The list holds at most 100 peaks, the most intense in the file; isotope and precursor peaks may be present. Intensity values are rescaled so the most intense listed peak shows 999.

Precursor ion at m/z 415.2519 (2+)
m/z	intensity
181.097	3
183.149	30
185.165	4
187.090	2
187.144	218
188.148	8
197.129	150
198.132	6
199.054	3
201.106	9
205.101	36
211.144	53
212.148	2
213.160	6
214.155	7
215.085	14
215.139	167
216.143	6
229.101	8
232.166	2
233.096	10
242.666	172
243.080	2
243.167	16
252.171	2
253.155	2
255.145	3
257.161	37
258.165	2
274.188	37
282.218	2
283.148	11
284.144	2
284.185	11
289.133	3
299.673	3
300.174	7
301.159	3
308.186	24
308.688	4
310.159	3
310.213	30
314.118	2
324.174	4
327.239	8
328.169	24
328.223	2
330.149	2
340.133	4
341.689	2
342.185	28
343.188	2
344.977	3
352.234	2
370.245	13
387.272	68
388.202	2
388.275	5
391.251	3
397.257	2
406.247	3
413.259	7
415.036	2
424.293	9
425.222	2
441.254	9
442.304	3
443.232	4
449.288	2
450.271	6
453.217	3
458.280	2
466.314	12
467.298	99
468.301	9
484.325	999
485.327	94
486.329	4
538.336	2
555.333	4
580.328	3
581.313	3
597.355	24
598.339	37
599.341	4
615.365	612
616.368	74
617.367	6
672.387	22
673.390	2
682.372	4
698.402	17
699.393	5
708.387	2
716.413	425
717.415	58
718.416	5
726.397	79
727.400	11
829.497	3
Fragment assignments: y2 at 274.188, y3 at 387.272, y4 at 484.325, y4^2+ at 242.666, y5 at 615.365, y5^2+ at 308.186, y6 at 716.413, b2 at 215.139, b4 at 443.232, y2-NH3 at 257.161, y3-NH3 at 370.245, y4-H2O at 466.314, y4-NH3 at 467.298, y5-NH3 at 598.339, y5-NH3^2+ at 299.673, y6-H2O at 698.402, y6-NH3 at 699.393, b2-H2O at 197.129, b3-H2O at 328.169, b4-H2O at 425.222, a2 at 187.144, precursor-H2O^2+ at 406.247, precursor at 829.497, internal PL-CO at 183.149, internal LV-CO at 185.165, internal MP-CO at 201.106, internal TM-CO at 205.101, internal PL at 211.144, internal LV at 213.160, internal TM-H2O at 215.085, internal MP at 229.101, internal TM at 233.096, internal PLV at 310.213, internal TMP at 330.149, internal MPL at 342.185, internal MPLV at 441.254, a2 iso1 at 188.148, b2-H2O iso1 at 198.132, internal PL iso1 at 212.148, b2 iso1 at 216.143, y4^2+ iso1 at 243.167, y2-NH3 iso1 at 258.165, y5^2+ iso1 at 308.688, internal MPL iso1 at 343.188, y3 iso1 at 388.275, y4-NH3 iso1 at 468.301, y4 iso1 at 485.327, y4 iso2 at 486.329, y5-NH3 iso1 at 599.341, y5 iso1 at 616.368, y5 iso2 at 617.367, y6 iso1 at 717.415, y6 iso2 at 718.416
Proposed peptides:
* LTMPLVR [very strong]
Chemical formula: C37H68N10O9S
Theoretical neutral mass: 828.4891 Da
Precursor mass error: +0.1 ppm
Share of listed intensity explained: 93%
Cleavages seen: 5 of 6
Stretches of unproven order: V6-R7

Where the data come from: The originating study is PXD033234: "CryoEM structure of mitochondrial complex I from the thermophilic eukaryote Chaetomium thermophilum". Taxonomy: Thermochaetoides thermophila. Sample details: material: purified mitochondrial complex I. Cleaved with trypsin. Instrument used: Orbitrap Fusion Lumos. Fragmentation used: HCD.